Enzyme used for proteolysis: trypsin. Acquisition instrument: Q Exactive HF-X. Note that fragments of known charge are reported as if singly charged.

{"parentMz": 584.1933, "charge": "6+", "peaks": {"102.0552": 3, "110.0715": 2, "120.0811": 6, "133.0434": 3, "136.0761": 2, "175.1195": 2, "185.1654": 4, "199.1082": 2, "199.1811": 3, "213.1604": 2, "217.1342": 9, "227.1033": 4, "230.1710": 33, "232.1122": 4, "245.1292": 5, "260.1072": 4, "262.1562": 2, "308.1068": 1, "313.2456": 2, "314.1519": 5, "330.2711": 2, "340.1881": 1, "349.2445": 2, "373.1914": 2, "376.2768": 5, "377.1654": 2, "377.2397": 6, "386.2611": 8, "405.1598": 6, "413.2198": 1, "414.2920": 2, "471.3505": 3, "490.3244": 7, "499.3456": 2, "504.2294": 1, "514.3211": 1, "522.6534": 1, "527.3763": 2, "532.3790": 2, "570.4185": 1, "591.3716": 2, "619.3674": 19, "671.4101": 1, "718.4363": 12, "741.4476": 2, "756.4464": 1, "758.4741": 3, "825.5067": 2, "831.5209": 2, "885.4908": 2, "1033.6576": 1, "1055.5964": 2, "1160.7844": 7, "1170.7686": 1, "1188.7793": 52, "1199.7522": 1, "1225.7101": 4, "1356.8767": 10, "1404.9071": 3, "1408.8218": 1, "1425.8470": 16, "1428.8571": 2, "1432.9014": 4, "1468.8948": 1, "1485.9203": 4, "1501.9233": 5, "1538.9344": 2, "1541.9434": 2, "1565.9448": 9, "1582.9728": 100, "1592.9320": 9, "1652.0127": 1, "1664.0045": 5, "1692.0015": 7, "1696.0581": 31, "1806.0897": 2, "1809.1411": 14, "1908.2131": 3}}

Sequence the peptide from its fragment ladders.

The 6+ precursor ion, m/z 584.1933, has neutral mass 3499.116 Da.

Series: y; read from: C-terminus; start: water plus a proton (19.018):
y1 376.2768: +357.2590 = K(+229.16)
y2 532.3790: +156.1022 = R
y4 758.4741: +226.0951 = a gap (could be E + P, in either order)
y 1356.8767: +598.4026 = a gap (residues unknown)
y 1485.9203: +129.0436 = E
y 1582.9728: +97.0525 = P
y 1696.0581: +113.0853 = L/I
y 1809.1411: +113.0830 = L/I
y 1908.2131: +99.0720 = V
How far from the last y ion to MH+? 1591.91 = a gap (residues unknown)

From a start of one proton (1.007), the b ions read from the N-terminal end:
b1 377.2397: +376.2324 = F with the terminal +229.16
b2 490.3244: +113.0847 = L/I
b3 619.3674: +129.0430 = E
b4 718.4363: +99.0689 = V
b5 831.5209: +113.0846 = L/I
b6 1188.7793: +357.2584 = K(+229.16)
b8 1432.9014: +244.1221 = a gap (could be F + P, or L/I + M, in either order)
b9 1592.9320: +160.0306 = C(+57.02)
b10 1692.0015: +99.0695 = V

These singly charged ions give only part of the sequence: [TMT6plex]-FLEVLK[TMT6plex][244.1221 Da]C[Carbamidomethyl]VLLPE[598.4026 Da][226.0951 Da]RK[TMT6plex]. Mass does not tell L from I, so L stands for either.

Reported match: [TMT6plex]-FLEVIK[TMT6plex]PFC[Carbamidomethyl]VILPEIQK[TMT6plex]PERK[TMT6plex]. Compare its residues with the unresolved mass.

PF weighs 244.121, for the gap of 244.1221.
IQK[TMT6plex] weighs 598.401, for the gap of 598.4026.
PE weighs 226.095, for the gap of 226.0951.
Its calculated mass is 3499.118 Da, and the precursor gives 3499.116.

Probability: 99%
Ions assigned: 102.0552 (imm E), 120.0811 (imm F), 133.0434 (imm C(cam)), 185.1654 (int(VI-CO)), 199.1082 (int(PE-CO)), 213.1604 (int(VI)), 217.1342 (int(PF-CO)), 227.1033 (int(PE)), 230.1710 (whole tag), 232.1122 (int(C[Carbamidomethyl]V-CO)), 245.1292 (int(PF)), 260.1072 (int(C[Carbamidomethyl]V)), 308.1068 (int(FC[Carbamidomethyl])), 340.1881 (int(LPE)), 349.2445 (a1), 373.1914 (int(C[Carbamidomethyl]VI)), 376.2768 (y1), 377.2397 (b1), 405.1598 (int(PFC[Carbamidomethyl])), 471.3505 (int(IK[TMT6plex])), 490.3244 (b2), 504.2294 (int(PFC[Carbamidomethyl]V)), 532.3790 (y2), 570.4185 (int(VIK[TMT6plex])), 591.3716 (a3), 619.3674 (b3), 718.4363 (b4), 741.4476 (y4-NH3), 758.4741 (y4), 825.5067 (int(PEIQK[TMT6plex])), 831.5209 (b5), 1160.7844 (a6), 1170.7686 (b6-H2O), 1188.7793 (b6), 1356.8767 (y7), 1404.9071 (a8), 1432.9014 (b8), 1468.8948 (y8-NH3), 1485.9203 (y8), 1565.9448 (y9-NH3), 1582.9728 (y9), 1592.9320 (b9), 1664.0045 (a10), 1692.0015 (b10), 1696.0581 (y10), 1809.1411 (y11), 1908.2131 (y12)